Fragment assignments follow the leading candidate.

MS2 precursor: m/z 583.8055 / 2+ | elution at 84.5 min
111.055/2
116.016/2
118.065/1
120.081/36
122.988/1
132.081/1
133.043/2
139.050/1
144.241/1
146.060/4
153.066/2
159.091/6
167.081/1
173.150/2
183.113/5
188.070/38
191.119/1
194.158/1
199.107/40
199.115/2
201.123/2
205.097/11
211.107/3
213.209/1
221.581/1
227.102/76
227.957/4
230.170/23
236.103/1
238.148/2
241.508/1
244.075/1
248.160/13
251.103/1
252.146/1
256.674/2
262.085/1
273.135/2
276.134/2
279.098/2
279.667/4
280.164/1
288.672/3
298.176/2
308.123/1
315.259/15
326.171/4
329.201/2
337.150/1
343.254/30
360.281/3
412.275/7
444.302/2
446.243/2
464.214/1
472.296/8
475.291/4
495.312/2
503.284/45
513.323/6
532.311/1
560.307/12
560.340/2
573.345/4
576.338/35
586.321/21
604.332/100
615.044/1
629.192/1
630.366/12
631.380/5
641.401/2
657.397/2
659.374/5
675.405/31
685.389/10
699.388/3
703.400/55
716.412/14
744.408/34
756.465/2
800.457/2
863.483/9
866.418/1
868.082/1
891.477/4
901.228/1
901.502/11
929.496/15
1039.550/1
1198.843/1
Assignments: y1 (205.097); y2 (276.134); b1 (343.254); b2 (472.296); b3 (573.345); b4 (630.366); b5 (744.408); b6 (891.477); a1 (315.259); a2 (444.302); a5 (716.412); a6 (863.483); imm. F (120.081); imm. W (159.091); whole tag (230.170)
Possible sequences:
* [+229.1629]-LETGNFAW - 0.99
Molecular formula: C52[13C]4H80N11[15N]O15
Calculated mass: 1165.5971 Da
Error: -0.5 ppm
Matched intensity: 25%
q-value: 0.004
Residues the ladder does not order: none

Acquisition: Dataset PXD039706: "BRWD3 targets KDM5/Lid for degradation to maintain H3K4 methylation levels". The analysed material came from Drosophila melanogaster. Conditions of this sample: material: embryos; time: 18-24 h after egg laying; extract: anti-HA immunoprecipitation; mixed conditions: BRWD3-HA IP and Oregon-R control IP, 3 replicates each. The protease here was trypsin. Instrument: Orbitrap Fusion, HCD.